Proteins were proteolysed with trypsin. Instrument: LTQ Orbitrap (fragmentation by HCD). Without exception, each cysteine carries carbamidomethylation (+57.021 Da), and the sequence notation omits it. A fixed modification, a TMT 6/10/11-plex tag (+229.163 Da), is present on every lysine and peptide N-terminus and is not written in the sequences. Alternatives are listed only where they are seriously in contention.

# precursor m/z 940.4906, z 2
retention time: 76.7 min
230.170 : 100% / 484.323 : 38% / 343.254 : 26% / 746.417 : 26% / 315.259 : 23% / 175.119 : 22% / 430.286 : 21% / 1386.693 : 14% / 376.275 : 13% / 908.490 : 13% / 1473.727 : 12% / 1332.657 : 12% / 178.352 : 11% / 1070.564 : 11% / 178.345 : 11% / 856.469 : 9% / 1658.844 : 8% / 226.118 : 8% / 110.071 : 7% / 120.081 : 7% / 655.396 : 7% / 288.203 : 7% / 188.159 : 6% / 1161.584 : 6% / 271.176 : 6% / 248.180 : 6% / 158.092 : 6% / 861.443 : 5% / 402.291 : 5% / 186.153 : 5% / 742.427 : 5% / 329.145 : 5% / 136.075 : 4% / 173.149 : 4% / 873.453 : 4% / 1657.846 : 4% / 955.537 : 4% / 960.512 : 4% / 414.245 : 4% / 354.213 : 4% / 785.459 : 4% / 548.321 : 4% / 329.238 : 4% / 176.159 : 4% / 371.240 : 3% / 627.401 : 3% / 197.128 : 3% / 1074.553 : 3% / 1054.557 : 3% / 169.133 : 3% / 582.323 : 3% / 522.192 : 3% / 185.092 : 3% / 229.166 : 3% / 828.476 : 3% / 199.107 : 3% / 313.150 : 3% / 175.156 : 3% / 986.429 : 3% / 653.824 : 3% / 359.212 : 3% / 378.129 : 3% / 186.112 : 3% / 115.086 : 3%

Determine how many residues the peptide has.
A total of 14 residues.

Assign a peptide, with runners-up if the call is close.
ISPQSNVDFDLM(+15.99)LR
Estimated confidence: near certain
Could also be: nothing close

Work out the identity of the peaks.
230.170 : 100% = cleaved tag / 484.323 : 38% = y4-CH4SO / 343.254 : 26% = b1 / 746.417 : 26% = y6-CH4SO / 315.259 : 23% = a1 / 175.119 : 22% = y1 / 430.286 : 21% = b2 / 1386.693 : 14% = y12-CH4SO / 376.275 : 13% = ? / 908.490 : 13% = precursor-CH4SO²⁺ / 1473.727 : 12% = y13-CH4SO / 1332.657 : 12% = b10 / 178.352 : 11% = ? / 1070.564 : 11% = b8 / 178.345 : 11% = ? / 856.469 : 9% = b6 / 1658.844 : 8% = ? / 226.118 : 8% = ? / 110.071 : 7% = ? / 120.081 : 7% = F immonium / 655.396 : 7% = b4 / 288.203 : 7% = y2 / 188.159 : 6% = ? / 1161.584 : 6% = y10-CH4SO / 271.176 : 6% = y2-NH3 / 248.180 : 6% = ? / 158.092 : 6% = y1-NH3 / 861.443 : 5% = y7-CH4SO / 402.291 : 5% = a2 / 186.153 : 5% = ? / 742.427 : 5% = b5 / 329.145 : 5% = int NVD / 136.075 : 4% = ? / 173.149 : 4% = ? / 873.453 : 4% = ? / 1657.846 : 4% = ? / 955.537 : 4% = b7 / 960.512 : 4% = y8-CH4SO / 414.245 : 4% = ? / 354.213 : 4% = ? / 785.459 : 4% = ? / 548.321 : 4% = y4 / 329.238 : 4% = ? / 176.159 : 4% = ? / 371.240 : 3% = y3-CH4SO / 627.401 : 3% = a4 / 197.128 : 3% = ? / 1074.553 : 3% = y9-CH4SO / 1054.557 : 3% = ? / 169.133 : 3% = ? / 582.323 : 3% = ? / 522.192 : 3% = ? / 185.092 : 3% = ? / 229.166 : 3% = ? / 828.476 : 3% = a6 / 199.107 : 3% = ? / 313.150 : 3% = int SPQ / 175.156 : 3% = ? / 986.429 : 3% = ? / 653.824 : 3% = ? / 359.212 : 3% = ? / 378.129 : 3% = int DFD / 186.112 : 3% = ? / 115.086 : 3% = ?

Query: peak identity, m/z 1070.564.
The peak at m/z 1070.564 comes from b8, that is, the first 8 residues (ISPQSNVD), charge 1+.